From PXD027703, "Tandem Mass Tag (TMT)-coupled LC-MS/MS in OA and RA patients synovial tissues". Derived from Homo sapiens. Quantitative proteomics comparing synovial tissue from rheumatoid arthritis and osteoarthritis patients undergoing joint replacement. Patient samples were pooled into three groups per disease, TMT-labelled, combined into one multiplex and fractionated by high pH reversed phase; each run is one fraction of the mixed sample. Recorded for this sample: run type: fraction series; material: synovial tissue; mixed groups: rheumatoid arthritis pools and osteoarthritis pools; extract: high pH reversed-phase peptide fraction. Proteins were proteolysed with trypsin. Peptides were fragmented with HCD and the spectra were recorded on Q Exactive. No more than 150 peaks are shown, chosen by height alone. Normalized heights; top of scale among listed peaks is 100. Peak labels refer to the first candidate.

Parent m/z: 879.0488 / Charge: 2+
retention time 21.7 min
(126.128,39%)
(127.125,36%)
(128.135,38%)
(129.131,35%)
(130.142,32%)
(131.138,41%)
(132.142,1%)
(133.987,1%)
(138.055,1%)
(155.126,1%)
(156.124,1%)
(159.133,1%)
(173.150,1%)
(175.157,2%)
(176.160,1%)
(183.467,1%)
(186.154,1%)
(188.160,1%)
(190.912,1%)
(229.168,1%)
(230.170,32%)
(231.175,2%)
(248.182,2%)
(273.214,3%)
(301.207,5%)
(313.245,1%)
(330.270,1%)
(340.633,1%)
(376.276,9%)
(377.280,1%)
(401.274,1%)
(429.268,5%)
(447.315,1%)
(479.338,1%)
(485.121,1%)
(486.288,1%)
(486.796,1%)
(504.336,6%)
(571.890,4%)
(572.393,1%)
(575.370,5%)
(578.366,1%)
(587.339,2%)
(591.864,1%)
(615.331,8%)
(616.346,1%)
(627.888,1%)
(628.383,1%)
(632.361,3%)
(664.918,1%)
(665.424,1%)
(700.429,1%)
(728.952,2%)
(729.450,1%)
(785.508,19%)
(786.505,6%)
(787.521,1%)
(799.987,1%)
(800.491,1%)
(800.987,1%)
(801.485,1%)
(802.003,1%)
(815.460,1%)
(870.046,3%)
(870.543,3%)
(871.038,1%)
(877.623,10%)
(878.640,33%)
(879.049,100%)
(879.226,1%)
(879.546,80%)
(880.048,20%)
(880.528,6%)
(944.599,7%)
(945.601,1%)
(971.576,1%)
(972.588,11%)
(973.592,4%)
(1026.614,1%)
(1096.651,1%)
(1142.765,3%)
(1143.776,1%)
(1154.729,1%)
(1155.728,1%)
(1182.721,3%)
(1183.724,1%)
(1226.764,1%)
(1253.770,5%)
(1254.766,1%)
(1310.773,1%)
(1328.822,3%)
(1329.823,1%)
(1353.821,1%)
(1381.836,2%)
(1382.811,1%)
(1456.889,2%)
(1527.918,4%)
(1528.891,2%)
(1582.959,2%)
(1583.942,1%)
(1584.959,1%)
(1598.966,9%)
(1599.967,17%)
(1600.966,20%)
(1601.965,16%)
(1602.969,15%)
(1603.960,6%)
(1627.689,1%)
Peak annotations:
tag reporter: 126.128
tag reporter: 127.125
tag reporter: 128.135
tag reporter: 129.131
tag reporter: 130.142
tag reporter: 131.138
tag reporter M+1: 132.142
tag ion: 230.170
tag ion M+1: 231.175
a1: 273.214
b1: 301.207
y1: 376.276
y1 M+1: 377.280
a2: 401.274
b2: 429.268
y2: 447.315
b3: 486.288
b5^2: 486.796
y3: 504.336
y7^2: 571.890
y7^2 M+1: 572.393
y4: 575.370
a4: 587.339
b7^2: 591.864
b4: 615.331
y8-NH3^2: 627.888
y9^2: 664.918
y9^2 M+1: 665.424
y10^2: 728.952
y10^2 M+1: 729.450
y6: 785.508
y6 M+1: 786.505
precursor-H2O^2: 870.046
precursor-NH3^2: 870.543
precursor-NH3^2 M+1: 871.038
precursor^2: 879.049
precursor^2 M+1: 879.546
precursor^2 M+2: 880.048
a5: 944.599
a5 M+1: 945.601
b5: 972.588
b5 M+1: 973.592
y7: 1142.765
y7 M+1: 1143.776
a7: 1154.729
a7 M+1: 1155.728
b7: 1182.721
b7 M+1: 1183.724
b8: 1253.770
b8 M+1: 1254.766
b9: 1310.773
y9: 1328.822
y9 M+1: 1329.823
a10: 1353.821
b10: 1381.836
y10: 1456.889
Possible identities: {"[+229.1629]-AQGEK[+229.1629]PLAGAK[+229.1629]": 0.99}
Modified residues: a TMT 6/10/11-plex tag on the N-terminus, a TMT 6/10/11-plex tag on K5 and a TMT 6/10/11-plex tag on K11 | Molecular formula: C70[13C]12H140N17[15N]3O21 | Monoisotopic mass: 1756.0816 Da | Backbone bonds with an ion: 9 of 10 | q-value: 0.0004 | Order taken from the database: P6-L7